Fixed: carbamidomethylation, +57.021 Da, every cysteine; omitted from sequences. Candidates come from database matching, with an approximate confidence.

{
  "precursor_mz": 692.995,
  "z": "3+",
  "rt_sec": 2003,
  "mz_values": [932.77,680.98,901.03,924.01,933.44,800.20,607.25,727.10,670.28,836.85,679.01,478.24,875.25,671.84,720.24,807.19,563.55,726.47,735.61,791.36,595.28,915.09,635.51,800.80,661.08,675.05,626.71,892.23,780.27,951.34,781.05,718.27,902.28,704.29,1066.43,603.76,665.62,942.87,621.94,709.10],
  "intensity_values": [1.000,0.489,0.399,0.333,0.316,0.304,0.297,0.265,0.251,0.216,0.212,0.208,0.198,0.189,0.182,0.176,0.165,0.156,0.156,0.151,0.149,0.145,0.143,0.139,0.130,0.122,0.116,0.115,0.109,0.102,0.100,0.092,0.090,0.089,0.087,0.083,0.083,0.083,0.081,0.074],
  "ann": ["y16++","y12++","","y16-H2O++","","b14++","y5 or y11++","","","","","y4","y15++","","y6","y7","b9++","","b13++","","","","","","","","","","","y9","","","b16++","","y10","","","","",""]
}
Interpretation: VLDNKM[Oxidation]M[Oxidation]FDGSSIEGFVR - 99%
Modified residues: oxidation on M6 and oxidation on M7; Formula: C89H141N23O30S2; Share of listed intensity explained: 49%; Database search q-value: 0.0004; Observed mass: 2075.963 Da

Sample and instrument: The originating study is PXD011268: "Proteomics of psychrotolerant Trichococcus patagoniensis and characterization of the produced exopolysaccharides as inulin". The sample material stems from Trichococcus patagoniensis. Conditions of this sample: strain: DSM 18806T; material: cells; treatment: growth at 30 °C; extract: French press lysate, in-gel tryptic digest; fraction: gel slice b. Protein cleavage by trypsin. Fragmentation was carried out by CID, with LTQ Orbitrap as the instrument. Expect fragment mass errors of up to 0.5 m/z.